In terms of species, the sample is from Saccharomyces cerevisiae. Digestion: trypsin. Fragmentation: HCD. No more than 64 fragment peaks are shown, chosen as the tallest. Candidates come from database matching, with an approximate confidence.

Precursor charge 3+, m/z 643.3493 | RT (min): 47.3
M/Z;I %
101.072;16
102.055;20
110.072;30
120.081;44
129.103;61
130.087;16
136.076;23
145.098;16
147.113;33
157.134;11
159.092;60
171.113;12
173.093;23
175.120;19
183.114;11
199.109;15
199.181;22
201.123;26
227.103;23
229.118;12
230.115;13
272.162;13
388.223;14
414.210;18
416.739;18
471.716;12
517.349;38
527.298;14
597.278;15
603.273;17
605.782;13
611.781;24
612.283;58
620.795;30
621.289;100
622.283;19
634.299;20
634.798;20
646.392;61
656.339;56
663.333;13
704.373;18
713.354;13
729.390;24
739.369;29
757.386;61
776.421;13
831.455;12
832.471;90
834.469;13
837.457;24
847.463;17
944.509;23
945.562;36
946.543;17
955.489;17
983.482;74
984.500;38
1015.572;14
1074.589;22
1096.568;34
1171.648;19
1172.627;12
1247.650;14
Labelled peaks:
- 147.113: y1
- 517.349: y4
- 646.392: y5
- 832.471: y6
- 416.739: y6++
- 945.562: y7
- 1074.589: y8
- 1171.648: y9
- 414.210: b3
- 527.298: b4
- 656.339: b5
- 757.386: b6
- 983.482: b8
- 1096.568: b9
- 129.103: y1-H2O
- 130.087: y1-NH3
- 739.369: b6-H2O
- 729.390: a6
- 955.489: a8
- 101.072: Imm-Q
- 102.055: Imm-E
- 159.092: Imm-W
Matches:
1) RQELETPELWETLRK [0.99]
Formula: C85H138N24O27
Calculated monoisotopic mass: 1927.0163 Da
Precursor mass error: +5.0 ppm
Matched intensity: 48%
Bond coverage: 10 of 14
Protein match: ATP-dependent RNA helicase MRH4, mitochondrial (MRH4, P53166)
Organism: Saccharomyces cerevisiae
Residues the ladder does not order: R1-E3, T12-R14